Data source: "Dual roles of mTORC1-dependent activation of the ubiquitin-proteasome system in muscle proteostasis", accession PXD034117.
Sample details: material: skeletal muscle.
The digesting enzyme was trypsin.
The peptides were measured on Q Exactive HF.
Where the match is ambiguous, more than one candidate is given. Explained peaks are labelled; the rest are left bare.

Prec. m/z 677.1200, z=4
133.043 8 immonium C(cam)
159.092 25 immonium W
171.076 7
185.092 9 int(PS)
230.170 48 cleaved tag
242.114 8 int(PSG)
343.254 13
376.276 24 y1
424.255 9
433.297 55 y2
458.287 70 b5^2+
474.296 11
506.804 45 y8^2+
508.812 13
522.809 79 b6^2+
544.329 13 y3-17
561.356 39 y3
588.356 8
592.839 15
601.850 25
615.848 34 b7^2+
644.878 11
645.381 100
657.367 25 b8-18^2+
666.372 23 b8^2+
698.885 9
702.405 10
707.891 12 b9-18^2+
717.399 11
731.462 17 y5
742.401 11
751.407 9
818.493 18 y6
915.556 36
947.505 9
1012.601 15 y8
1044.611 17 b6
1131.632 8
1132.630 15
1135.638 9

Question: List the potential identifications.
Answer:
- [+229.1629]-K[+229.1629]AAADEWTTC[+57.0215]TPPSGLQGK[+229.1629] (99%)

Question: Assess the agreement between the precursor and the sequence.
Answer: Computed m/z 677.1188, giving +1.7 ppm error.